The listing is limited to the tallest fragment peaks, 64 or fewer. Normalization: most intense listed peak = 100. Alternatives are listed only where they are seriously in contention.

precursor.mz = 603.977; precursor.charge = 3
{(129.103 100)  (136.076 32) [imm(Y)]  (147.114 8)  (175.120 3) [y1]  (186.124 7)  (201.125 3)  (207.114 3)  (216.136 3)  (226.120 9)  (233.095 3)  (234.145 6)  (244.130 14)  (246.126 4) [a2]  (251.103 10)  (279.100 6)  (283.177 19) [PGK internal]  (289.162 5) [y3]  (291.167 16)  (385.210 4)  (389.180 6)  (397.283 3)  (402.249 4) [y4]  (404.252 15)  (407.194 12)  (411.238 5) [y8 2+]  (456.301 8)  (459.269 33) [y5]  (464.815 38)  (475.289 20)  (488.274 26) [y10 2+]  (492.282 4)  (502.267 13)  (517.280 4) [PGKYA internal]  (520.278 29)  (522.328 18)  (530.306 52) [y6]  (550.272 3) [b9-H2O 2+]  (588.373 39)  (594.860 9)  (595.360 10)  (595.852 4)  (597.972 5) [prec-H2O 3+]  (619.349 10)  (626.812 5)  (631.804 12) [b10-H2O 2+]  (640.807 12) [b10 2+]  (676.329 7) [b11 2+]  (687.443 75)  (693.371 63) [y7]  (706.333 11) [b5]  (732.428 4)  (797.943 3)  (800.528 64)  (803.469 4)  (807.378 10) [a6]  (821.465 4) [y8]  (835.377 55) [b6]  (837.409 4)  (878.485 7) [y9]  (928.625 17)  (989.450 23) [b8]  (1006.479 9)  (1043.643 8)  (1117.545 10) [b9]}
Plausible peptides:
1. SWRFEEPGKYAGLGGR (prob. 99%)
Formula: C82H120N24O23
Intensity explained: 40%
Cleavages seen: 10 of 15
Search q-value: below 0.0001
From protein: Aldehyde:ferredoxin oxidoreductase, tungsten-containing (aor, Q72CV4)
Residues: 13-28
Taxon: Nitratidesulfovibrio vulgaris
Precursor neutral mass: 1808.909 Da
Order not fixed by the main ion series: S1-E5
Likely also present: YDKLVLALGSK (2+), giving 147.11 (y1); 234.15 (y2); 279.10 (b2); 291.17 (y3); 404.25 (y4); 407.19 (b3); 475.29 (y5); 520.28 (b4); 588.37 (y6); 619.35 (b5); 687.44 (y7); 732.43 (b6); 800.53 (y8); 803.47 (b7); 928.63 (y9); 1043.64 (y10)

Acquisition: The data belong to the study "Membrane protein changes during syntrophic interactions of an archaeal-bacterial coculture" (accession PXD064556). Species listed for the study: Nitratidesulfovibrio vulgaris str. Hildenborough and Methanococcus maripaludis S2. The digest was prepared with trypsin. Tandem mass spectra were obtained on Orbitrap Exploris 480 by means of HCD fragmentation.